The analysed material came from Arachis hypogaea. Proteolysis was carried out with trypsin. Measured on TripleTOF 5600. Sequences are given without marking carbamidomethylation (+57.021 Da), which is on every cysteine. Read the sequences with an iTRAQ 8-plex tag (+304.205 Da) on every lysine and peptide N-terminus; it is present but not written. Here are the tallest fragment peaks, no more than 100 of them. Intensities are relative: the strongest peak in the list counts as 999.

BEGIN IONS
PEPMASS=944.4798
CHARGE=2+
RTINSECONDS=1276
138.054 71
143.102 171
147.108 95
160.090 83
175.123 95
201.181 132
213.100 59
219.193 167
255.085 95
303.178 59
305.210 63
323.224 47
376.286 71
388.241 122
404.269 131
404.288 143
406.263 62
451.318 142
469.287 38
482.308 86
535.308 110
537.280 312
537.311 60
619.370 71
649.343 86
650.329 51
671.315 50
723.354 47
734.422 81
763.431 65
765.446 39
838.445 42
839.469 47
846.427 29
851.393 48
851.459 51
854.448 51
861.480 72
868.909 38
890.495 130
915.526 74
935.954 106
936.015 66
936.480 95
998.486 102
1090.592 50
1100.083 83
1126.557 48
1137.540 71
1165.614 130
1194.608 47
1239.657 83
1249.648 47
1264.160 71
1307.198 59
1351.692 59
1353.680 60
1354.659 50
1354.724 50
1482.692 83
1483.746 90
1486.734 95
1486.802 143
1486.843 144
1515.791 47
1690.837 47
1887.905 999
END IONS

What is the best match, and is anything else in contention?
TENLQFQADSFQR
Conf.: 99%

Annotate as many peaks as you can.
y1 at 175.123, y2 at 303.178, b1 at 406.263, b2 at 535.308, y4 at 537.280, b3 at 649.343, y6 at 723.354, y7 at 851.393, b5 at 890.495, precursor-NH3^2 at 935.954, y8 at 998.486, b7 at 1165.614, b9 at 1351.692, y11 at 1353.680, y12 at 1482.692

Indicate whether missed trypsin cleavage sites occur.
There are none.

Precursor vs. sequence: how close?
Calculation gives m/z 944.4787, hence an error of +1.1 ppm.

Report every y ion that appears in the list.
y1, y2, y4, y6, y7, y8, y11 and y12.